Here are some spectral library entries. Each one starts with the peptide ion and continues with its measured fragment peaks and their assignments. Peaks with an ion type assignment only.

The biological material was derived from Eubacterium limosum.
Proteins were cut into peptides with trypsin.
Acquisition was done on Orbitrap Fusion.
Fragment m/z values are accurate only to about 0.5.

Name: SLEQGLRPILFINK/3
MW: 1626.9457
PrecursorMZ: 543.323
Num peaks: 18
173.18 177 a2
201.19 128 b2
330.24 38 b3
392.95 283 b7²⁺
423.11 172 y7²⁺
458.33 29 b4
476.97 106 y12³⁺
501.13 212 y8²⁺
585.92 203 y10²⁺
628.38 43 b6
634.50 44 y5
650.20 504 y11²⁺
705.70 121 y12-H2O²⁺
714.45 999 y12²⁺
784.48 60 b7
785.47 26 b7 iso1
844.61 190 y7
845.56 107 y7 iso1
Confidence: confident, 99%